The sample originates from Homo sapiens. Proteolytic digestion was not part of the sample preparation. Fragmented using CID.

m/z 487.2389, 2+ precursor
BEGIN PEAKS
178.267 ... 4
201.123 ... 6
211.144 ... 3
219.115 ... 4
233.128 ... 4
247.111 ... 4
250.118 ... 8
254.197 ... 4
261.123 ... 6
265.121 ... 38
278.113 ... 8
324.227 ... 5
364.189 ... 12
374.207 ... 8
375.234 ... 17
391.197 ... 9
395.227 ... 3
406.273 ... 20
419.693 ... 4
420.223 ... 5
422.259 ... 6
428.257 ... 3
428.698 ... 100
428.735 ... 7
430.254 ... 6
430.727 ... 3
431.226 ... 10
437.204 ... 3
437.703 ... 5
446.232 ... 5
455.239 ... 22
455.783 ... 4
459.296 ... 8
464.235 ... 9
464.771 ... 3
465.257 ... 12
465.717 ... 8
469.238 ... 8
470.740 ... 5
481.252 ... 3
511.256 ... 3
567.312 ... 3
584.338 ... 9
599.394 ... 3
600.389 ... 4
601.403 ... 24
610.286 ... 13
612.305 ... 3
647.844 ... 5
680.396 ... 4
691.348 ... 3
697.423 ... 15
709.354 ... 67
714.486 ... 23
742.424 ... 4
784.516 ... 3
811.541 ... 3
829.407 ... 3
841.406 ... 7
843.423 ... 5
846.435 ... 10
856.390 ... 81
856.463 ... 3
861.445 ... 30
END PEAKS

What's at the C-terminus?
That is valine (V).

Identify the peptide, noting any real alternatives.
1. YPTTFVM[Oxidation]V [secure, 99%]

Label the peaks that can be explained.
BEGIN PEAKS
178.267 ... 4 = unassigned
201.123 ... 6 = y_2-CH4SO
211.144 ... 3 = unassigned
219.115 ... 4 = unassigned
233.128 ... 4 = a_2
247.111 ... 4 = y_2-H2O
250.118 ... 8 = unassigned
254.197 ... 4 = unassigned
261.123 ... 6 = b_2
265.121 ... 38 = y_2
278.113 ... 8 = unassigned
324.227 ... 5 = unassigned
364.189 ... 12 = y_3
374.207 ... 8 = unassigned
375.234 ... 17 = unassigned
391.197 ... 9 = unassigned
395.227 ... 3 = unassigned
406.273 ... 20 = unassigned
419.693 ... 4 = unassigned
420.223 ... 5 = unassigned
422.259 ... 6 = unassigned
428.257 ... 3 = unassigned
428.698 ... 100 = unassigned
428.735 ... 7 = unassigned
430.254 ... 6 = unassigned
430.727 ... 3 = unassigned
431.226 ... 10 = unassigned
437.204 ... 3 = unassigned
437.703 ... 5 = unassigned
446.232 ... 5 = unassigned
455.239 ... 22 = parent-CH4SO 2+
455.783 ... 4 = unassigned
459.296 ... 8 = unassigned
464.235 ... 9 = unassigned
464.771 ... 3 = unassigned
465.257 ... 12 = unassigned
465.717 ... 8 = unassigned
469.238 ... 8 = unassigned
470.740 ... 5 = unassigned
481.252 ... 3 = unassigned
511.256 ... 3 = y_4
567.312 ... 3 = unassigned
584.338 ... 9 = unassigned
599.394 ... 3 = unassigned
600.389 ... 4 = unassigned
601.403 ... 24 = unassigned
610.286 ... 13 = b_5
612.305 ... 3 = y_5
647.844 ... 5 = unassigned
680.396 ... 4 = unassigned
691.348 ... 3 = b_6-H2O
697.423 ... 15 = unassigned
709.354 ... 67 = b_6
714.486 ... 23 = unassigned
742.424 ... 4 = unassigned
784.516 ... 3 = unassigned
811.541 ... 3 = unassigned
829.407 ... 3 = unassigned
841.406 ... 7 = unassigned
843.423 ... 5 = unassigned
846.435 ... 10 = unassigned
856.390 ... 81 = b_7
856.463 ... 3 = unassigned
861.445 ... 30 = unassigned
END PEAKS